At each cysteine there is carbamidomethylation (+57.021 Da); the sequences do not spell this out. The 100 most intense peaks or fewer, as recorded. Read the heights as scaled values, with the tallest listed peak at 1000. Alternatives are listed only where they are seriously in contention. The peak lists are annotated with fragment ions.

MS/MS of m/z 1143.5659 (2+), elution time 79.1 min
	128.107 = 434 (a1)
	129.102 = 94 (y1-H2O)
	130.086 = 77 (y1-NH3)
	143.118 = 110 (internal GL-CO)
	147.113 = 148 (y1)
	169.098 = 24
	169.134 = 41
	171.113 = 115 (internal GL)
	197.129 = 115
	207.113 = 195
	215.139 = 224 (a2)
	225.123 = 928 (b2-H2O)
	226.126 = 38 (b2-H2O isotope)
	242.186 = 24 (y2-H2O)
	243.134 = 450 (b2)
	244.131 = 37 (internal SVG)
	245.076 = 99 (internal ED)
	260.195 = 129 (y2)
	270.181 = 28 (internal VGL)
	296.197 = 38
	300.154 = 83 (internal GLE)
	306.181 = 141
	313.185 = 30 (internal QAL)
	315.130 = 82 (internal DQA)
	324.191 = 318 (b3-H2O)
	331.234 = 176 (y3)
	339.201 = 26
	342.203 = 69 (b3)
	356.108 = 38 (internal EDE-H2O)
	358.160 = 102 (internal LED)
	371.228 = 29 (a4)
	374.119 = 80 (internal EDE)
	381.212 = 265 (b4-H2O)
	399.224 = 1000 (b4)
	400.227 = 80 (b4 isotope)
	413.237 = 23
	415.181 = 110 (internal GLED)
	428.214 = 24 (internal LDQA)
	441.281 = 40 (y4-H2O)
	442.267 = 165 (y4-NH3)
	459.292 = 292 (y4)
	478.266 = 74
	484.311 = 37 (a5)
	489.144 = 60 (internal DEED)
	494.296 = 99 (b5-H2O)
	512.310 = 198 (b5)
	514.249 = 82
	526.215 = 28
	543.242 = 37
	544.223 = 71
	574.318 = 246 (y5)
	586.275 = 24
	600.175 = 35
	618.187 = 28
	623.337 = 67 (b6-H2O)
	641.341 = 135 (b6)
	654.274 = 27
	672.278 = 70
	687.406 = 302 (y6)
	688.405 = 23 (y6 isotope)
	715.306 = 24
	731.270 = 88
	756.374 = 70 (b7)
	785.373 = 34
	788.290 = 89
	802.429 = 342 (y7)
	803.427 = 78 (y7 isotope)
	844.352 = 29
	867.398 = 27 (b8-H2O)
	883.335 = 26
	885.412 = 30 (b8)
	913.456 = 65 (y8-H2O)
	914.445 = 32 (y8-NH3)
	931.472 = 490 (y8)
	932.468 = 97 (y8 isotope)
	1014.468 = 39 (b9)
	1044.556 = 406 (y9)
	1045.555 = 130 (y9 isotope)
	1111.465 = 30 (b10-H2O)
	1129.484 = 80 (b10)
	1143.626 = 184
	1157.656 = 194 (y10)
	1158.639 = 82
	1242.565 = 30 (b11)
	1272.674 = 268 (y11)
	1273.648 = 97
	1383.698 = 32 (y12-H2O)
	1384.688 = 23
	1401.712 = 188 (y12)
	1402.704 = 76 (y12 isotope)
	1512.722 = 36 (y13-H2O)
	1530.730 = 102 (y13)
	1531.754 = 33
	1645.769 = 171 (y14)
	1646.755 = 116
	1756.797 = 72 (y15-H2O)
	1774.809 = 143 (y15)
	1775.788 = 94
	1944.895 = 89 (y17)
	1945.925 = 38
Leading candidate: [+42.0106]-LSVGLEDEEDLLEDLDQALK (confidence 65%); else another sequence or form (confidence 35%)
Neutral mass: 2285.117 Da

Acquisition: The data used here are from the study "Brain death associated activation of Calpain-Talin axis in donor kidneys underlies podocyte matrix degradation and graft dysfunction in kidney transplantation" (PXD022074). The analysed material came from Homo sapiens. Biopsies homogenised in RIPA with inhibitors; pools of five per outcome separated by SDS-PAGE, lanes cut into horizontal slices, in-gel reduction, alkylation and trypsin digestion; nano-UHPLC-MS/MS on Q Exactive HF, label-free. Experimental condition: run type: fraction series; material: kidney cortex biopsy, pooled; fraction: gel slice 15. Digestion enzyme: trypsin. Spectrometer: Q Exactive HF.